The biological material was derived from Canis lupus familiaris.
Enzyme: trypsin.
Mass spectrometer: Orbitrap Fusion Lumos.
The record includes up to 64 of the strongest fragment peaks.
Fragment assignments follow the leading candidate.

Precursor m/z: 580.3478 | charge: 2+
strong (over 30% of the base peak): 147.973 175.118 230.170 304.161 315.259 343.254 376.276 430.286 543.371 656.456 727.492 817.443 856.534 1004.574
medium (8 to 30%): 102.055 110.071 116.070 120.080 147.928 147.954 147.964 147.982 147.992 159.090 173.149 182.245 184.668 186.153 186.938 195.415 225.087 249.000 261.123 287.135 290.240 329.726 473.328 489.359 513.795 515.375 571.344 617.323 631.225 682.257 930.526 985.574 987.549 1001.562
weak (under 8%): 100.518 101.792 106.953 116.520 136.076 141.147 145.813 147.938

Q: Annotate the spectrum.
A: {"Imm-E": 102.06, "y1+": 175.12, "tag ion": 230.17, "y2-NH3+": 287.14, "y2+": 304.16, "a1+": 315.26, "b1+": 343.25, "b2+": 430.29, "a3+": 515.38, "b3+": 543.37, "prec-H2O++": 571.34, "y5+": 617.32, "b4+": 656.46, "b5+": 727.49, "y7+": 817.44, "b6+": 856.53, "b7+": 985.57}

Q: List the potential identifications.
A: (tmt)-LSILAEER, confident

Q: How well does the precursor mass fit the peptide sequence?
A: The theoretical m/z is 580.3478, which gives an error of -0.1 ppm.

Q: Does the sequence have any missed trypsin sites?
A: It has none.

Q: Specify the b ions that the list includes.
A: b1, b2, b3, b4, b5, b6 and b7.